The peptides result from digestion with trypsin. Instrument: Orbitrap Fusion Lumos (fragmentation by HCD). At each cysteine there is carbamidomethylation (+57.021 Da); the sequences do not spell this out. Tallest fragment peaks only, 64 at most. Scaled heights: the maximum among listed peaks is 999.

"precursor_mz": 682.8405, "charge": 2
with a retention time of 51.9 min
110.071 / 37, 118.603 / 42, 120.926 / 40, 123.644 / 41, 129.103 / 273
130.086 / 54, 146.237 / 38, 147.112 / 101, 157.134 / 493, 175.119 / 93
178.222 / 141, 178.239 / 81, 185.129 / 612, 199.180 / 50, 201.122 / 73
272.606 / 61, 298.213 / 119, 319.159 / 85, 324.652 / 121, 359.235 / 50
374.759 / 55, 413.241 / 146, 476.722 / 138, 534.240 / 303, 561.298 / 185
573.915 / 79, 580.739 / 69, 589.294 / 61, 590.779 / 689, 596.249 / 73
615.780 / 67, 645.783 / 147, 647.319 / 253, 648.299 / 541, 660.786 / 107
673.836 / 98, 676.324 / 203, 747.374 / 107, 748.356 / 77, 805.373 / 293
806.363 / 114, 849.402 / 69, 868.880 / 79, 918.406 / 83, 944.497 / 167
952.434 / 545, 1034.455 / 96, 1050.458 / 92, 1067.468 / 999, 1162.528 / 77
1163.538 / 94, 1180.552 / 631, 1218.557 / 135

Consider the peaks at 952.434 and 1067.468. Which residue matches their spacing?
Observed difference: 115.034. Matching residue: aspartate (D). Residue mass: 115.027.

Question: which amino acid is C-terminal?
K (lysine).

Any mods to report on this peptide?
No modification to report.

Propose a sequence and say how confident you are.
- ALLDFEDKNGDK	99%

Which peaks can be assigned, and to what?
m/z 147.112: y1
m/z 319.159: y3
m/z 561.298: y5
m/z 676.324: y6
m/z 805.373: y7
m/z 952.434: y8
m/z 476.722: y8²⁺
m/z 1067.468: y9
m/z 534.240: y9²⁺
m/z 1180.552: y10
m/z 590.779: y10²⁺
m/z 647.319: y11²⁺
m/z 185.129: b2
m/z 298.213: b3
m/z 413.241: b4
m/z 1218.557: b11
m/z 129.103: y1-H2O
m/z 130.086: y1-NH3
m/z 1050.458: y9-NH3
m/z 1162.528: y10-H2O
m/z 1163.538: y10-NH3
m/z 157.134: a2
m/z 673.836: precursor-H2O²⁺

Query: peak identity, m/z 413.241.
m/z 413.241 is b4: the first 4 residues (ALLD), charge 1+.

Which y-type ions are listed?
y1, y3, y5, y6, y7, y8, y9, y10 and y11.

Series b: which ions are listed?
b2, b3, b4 and b11.

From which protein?
Major vault protein (Mvp, Q9EQK5), residues 125 to 136.